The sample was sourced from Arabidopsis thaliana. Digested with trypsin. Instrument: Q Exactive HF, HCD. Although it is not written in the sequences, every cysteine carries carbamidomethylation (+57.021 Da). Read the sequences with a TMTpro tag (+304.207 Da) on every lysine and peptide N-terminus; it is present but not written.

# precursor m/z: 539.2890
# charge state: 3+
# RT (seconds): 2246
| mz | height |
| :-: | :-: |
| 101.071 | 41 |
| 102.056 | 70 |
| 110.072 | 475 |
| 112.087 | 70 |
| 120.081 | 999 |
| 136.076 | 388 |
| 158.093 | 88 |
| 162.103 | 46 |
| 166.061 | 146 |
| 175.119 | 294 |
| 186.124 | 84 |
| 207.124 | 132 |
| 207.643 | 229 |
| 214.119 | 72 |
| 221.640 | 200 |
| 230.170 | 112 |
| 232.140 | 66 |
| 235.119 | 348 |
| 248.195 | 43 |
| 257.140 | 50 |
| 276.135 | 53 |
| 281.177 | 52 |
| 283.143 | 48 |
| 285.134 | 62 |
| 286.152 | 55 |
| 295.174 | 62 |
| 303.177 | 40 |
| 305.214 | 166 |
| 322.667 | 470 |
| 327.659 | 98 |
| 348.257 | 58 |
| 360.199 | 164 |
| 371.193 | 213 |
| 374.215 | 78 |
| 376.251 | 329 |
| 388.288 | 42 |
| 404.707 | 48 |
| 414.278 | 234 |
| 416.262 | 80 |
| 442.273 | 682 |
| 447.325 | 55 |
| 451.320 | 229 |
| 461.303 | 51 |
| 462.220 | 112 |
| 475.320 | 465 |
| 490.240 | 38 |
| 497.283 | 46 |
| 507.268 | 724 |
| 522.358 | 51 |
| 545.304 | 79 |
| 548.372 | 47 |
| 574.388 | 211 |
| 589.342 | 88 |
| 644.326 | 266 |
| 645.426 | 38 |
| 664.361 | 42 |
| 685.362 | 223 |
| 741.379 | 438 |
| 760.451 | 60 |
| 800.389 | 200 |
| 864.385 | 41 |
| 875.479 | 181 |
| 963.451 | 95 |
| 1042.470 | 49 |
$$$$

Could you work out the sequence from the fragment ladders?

At charge 3+, a precursor m/z of 539.2890 gives a neutral mass of 1614.845 Da.

y series from the C-terminal end, starting value H2O + H+ (19.018):
y1 175.119: +156.101 = R
y2 232.140: +57.021 = G
y3 360.199: +128.059 = Q
y4 507.268: +147.069 = F
y5 644.326: +137.058 = H
y6 741.379: +97.053 = P
y? 1042.470: +301.091 = a gap (could be D + W, in either order)
From the last y ion to the intact peptide (MH+): 573.38 = a gap (could be L/I + R, after taking off the terminal +304.21, in either order)

Here is the b series, read from the N-terminus and starting from a proton (1.007):
b1 376.251: +375.244 = A with the terminal +304.21
b2 475.320: +99.069 = V
b3 574.388: +99.068 = V
b4 645.426: +71.038 = A
b5 760.451: +115.025 = D
b6 875.479: +115.028 = D

Matched peptide: AVVADDPHFQGR. Calculated mass: 1614.844 Da.

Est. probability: 99%
Assignments:
* 175.119 = y1
* 232.140 = y2
* 360.199 = y3
* 507.268 = y4
* 644.326 = y5
* 322.667 = y5^2
* 741.379 = y6
* 371.193 = y6^2
* 1042.470 = y9
* 376.251 = b1
* 475.320 = b2
* 574.388 = b3
* 645.426 = b4
* 760.451 = b5
* 875.479 = b6
* 158.093 = y1-NH3
* 490.240 = y4-NH3
* 348.257 = a1
* 447.325 = a2
* 207.124 = int(PH-CO)
* 235.119 = int(PH)
* 257.140 = int(HF-CO)
* 276.135 = int(FQ)
* 285.134 = int(HF)
* 101.071 = immonium Q
* 110.072 = immonium H
* 112.087 = immonium R-NH3
* 120.081 = immonium F
* 305.214 = cleaved tag